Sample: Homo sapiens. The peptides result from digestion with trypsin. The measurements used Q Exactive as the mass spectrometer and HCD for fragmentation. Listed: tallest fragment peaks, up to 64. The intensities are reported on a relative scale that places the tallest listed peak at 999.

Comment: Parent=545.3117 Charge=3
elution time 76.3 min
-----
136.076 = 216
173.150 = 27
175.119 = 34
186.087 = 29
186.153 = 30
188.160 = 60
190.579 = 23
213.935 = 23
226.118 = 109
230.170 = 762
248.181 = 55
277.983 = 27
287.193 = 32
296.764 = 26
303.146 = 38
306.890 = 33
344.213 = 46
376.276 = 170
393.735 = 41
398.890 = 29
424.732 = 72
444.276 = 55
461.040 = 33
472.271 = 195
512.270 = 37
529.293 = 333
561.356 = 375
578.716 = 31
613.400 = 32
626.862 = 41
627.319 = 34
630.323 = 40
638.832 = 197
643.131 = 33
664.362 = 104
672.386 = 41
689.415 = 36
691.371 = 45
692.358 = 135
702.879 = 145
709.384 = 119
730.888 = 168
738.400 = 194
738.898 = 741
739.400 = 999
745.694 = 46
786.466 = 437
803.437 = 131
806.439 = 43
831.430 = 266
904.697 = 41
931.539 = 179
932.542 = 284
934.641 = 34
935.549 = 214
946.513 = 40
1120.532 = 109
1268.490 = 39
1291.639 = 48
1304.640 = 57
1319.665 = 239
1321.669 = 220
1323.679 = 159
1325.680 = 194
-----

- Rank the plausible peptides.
    (+229.16)-GGQGYRPQGQK(+229.16) (99%)

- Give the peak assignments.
  y1 +K(+229.16) at 376.276, y3 +GQ at 561.356, y4 +Q at 689.415, y5 +P at 786.466, y5²⁺ at 393.735, b1 +(+229.16)-G at 287.193, b2 +G at 344.213, b3 +Q at 472.271, b4 +G at 529.293, b5 +Y at 692.358, b6²⁺ +R at 424.732, y4-NH3 at 672.386, b4-NH3 at 512.270, b6-NH3 at 831.430, a3 at 444.276, a5 at 664.362, imm(Y) at 136.076, tag ion at 230.170

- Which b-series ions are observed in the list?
  b1, b2, b3, b4, b5 and b6.

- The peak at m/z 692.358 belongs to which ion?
  The m/z 692.358 peak is b5, meaning the first 5 residues (GGQGY), charge 1+.

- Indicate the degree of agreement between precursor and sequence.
  The calculated m/z equals 545.3107; accordingly, the error equals +1.9 ppm.